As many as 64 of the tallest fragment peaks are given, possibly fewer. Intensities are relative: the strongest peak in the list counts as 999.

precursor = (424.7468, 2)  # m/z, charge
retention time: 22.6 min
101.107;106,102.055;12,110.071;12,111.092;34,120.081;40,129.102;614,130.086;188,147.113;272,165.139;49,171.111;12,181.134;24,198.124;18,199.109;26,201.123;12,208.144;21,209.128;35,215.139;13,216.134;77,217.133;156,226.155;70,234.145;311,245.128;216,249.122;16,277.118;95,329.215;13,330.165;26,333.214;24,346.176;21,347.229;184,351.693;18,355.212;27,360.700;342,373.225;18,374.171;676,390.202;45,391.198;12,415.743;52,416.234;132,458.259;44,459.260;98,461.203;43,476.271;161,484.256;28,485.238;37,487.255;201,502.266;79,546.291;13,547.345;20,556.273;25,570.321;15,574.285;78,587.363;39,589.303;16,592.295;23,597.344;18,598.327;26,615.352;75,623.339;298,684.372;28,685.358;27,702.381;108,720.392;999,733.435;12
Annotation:
- y6, 720.392
- PFE internal, 374.171
- y1-18, 129.102
- y6^2, 360.700
- y2, 234.145
- y5, 623.339
- y1, 147.113
- PF internal, 245.128
- PFEI internal, 487.255
- y1-17, 130.086
- y3, 347.229
- y4, 476.271
- PF-28 internal, 217.133
- p-17^2, 416.234
- b6, 702.381
- a1, 101.107
- FE internal, 277.118
- b4, 502.266
- PFEIS internal, 574.285
- y2-18, 216.134
- b5, 615.352
- b2, 226.155
- p-18^2, 415.743
- FEI internal, 390.202
- y4-18, 458.259
- immonium F, 120.081
- b4-17, 485.238
- b2-17, 209.128
- b6-18, 684.372
- b4-18, 484.256
- b3-18, 355.212
- b6-17, 685.358
- EIS internal, 330.165
- b5-17, 598.327
- b2-18, 208.144
- b5-18, 597.344
- b6^2, 351.693
- b3, 373.225
- FE-28 internal, 249.122
- y3-18, 329.215
- immonium E, 102.055
- IS internal, 201.123
Matches:
- KPFEISK - 0.99
PTMs: none; Chemical formula: C40H65N9O11; Calculated monoisotopic mass: 847.4804 Da; Precursor mass error: -1.5 ppm; Explained intensity: 92%; From protein: Serine-repeat antigen protein 6 (SERA6, Q9TY96); Residues: 397-403; Order not shown by the fragments: none

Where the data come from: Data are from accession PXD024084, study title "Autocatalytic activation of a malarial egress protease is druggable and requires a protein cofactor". The sample is from Plasmodium falciparum 3D7. Sample details: material: schizonts (in human erythrocytes); extract: anti-HA immunoprecipitate, SDS-PAGE gel band; fraction: gel band A. Proteins were digested with trypsin. These are HCD spectra acquired on Orbitrap Fusion Lumos.